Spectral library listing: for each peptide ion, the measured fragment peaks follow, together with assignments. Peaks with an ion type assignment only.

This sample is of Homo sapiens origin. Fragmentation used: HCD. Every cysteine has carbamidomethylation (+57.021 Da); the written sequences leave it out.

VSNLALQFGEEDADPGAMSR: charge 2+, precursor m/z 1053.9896
175.119: 9 y1
262.148: 3 y2
301.150: 4 b3
315.166: 18 SNL internal
386.202: 10 SNLA internal
468.243: 4 b5-NH3
485.272: 5 b5
618.301: 100 y6
733.323: 4 y7
804.368: 10 y8
1234.491: 26 y12
1381.568: 23 y13
1492.582: 10 y14-NH3
1509.625: 18 y14
Probability correct: 99%

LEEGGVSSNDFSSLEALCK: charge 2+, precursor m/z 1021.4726
147.112: 10 y1
201.123: 22 SL internal
214.118: 9 GGV internal
215.139: 28 a2
243.133: 45 b2
244.092: 12 EGG internal
307.143: 55 y2
316.114: 9 EEG internal
343.161: 11 EGGV internal
372.175: 11 b3
420.226: 23 y3
486.220: 9 b5
491.265: 42 y4
567.279: 10 b6-H2O
620.308: 29 y5
733.398: 15 y6
820.425: 25 y7
900.401: 19 y17 2+
907.455: 34 y8
1054.522: 25 y9
1169.547: 24 y10
1283.589: 25 y11
1370.625: 38 y12
1440.625: 11 y13-NH3
1457.656: 100 y13
1556.726: 12 y14
1613.749: 11 y15
1670.780: 16 y16
Probability correct: 99%

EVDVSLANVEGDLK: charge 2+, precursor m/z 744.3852
102.056: 9 a1
129.103: 14 y1-H2O
130.086: 6 y1-NH3
147.113: 17 y1
169.097: 5 VS-H2O internal
187.108: 23 VS internal
201.124: 82 a2
211.108: 28 b2-H2O
215.103: 9 VD internal
229.119: 23 b2
260.197: 11 y2
272.161: 4 SLA internal
284.124: 6 DVS-H2O internal
302.135: 8 DVS internal
326.135: 49 b3-H2O
344.145: 36 b3
415.219: 7 y4-NH3
425.202: 8 b4-H2O
432.246: 20 y4
443.214: 6 b4
512.235: 12 b5-H2O
543.278: 4 y5-H2O
561.289: 19 y5
660.356: 10 y6
774.400: 27 y7
845.437: 51 y8
958.522: 32 y9
1027.538: 5 y10-H2O
1045.552: 100 y10
1144.618: 19 y11
1259.648: 33 y12
Probability correct: 99%

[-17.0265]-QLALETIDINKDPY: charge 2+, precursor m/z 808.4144
136.076: 7 immonium Y
157.133: 5 LA-CO internal
185.092: 5 DP-CO internal
185.128: 5 LA internal
187.144: 2 TI-CO internal
197.128: 5 a2
201.123: 7 ID-CO internal
213.086: 7 DP internal
215.138: 3 TI internal
229.118: 6 ID internal
243.134: 12 LE internal
268.164: 4 a3
279.133: 100 y2
296.160: 11 b3
314.171: 6 ALE internal
326.171: 11 LET-H2O internal
330.165: 5 TID internal
343.161: 3 DIN internal
344.181: 4 LET internal
358.171: 15 NKD internal
381.249: 24 a4
394.160: 11 y3
409.244: 26 b4
459.208: 4 ETID internal
471.255: 12 DINK internal
522.254: 7 y4
538.286: 16 b5
621.325: 21 b6-H2O
636.297: 5 y5
639.339: 11 b6
734.404: 10 b7-H2O
849.429: 5 b8-H2O
864.407: 11 y7
977.488: 7 y8
1078.530: 7 y9
1319.669: 5 b12-H2O
1337.692: 38 b12
Probability correct: 99%

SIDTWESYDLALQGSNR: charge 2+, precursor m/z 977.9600
136.076: 53 immonium Y
158.093: 18 y1-NH3
159.092: 59 immonium W
173.129: 100 a2
175.119: 65 y1
183.114: 13 b2-H2O
199.072: 11 DT-H2O internal
201.123: 47 b2
217.082: 35 DT internal
229.119: 16 ID internal
242.150: 9 LQ internal
260.140: 13 TW-CO internal
272.135: 15 y2-NH3
288.135: 12 TW internal
300.157: 11 DLA internal
366.132: 10 SYD internal
416.190: 9 y4-NH3
433.218: 24 y4
544.250: 10 y5-NH3
561.274: 10 y5
674.357: 12 y6
745.403: 22 y7
858.481: 35 y8
973.509: 14 y9
1223.609: 15 y11
Probability correct: 99%